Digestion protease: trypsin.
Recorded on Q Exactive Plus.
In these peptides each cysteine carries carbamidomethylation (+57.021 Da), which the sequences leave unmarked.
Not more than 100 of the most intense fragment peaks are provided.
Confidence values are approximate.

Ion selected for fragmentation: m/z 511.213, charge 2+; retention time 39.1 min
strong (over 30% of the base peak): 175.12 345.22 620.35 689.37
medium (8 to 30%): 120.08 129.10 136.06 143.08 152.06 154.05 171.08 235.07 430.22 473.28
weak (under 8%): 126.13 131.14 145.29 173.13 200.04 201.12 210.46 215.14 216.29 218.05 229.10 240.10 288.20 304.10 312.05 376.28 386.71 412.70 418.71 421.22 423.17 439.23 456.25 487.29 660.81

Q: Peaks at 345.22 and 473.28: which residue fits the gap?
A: That is a gap of 128.06, so it matches glutamine (Q) (residue mass 128.06).

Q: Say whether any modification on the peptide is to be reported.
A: Yes, the peptide bears oxidation on M2 and phosphorylation on S3.

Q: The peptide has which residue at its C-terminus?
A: Arginine [R].

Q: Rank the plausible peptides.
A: SM(ox)S(ph)FQGIR - 99%

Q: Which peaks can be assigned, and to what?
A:
* 120.08 = immonium F
* 171.08 = b2-CH4SO
* 175.12 = y1
* 235.07 = b2
* 288.20 = y2
* 304.10 = b3-H3PO4
* 345.22 = y3
* 418.71 = y7-H3PO4++
* 456.25 = y4-NH3
* 473.28 = y4
* 620.35 = y5
* 689.37 = y6-H3PO4

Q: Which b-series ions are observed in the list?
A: b2.

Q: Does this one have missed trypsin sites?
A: No, none.

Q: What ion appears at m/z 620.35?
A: Ion: y5. m/z: 620.35. Corresponds to the last 5 residues (FQGIR), charge 1+.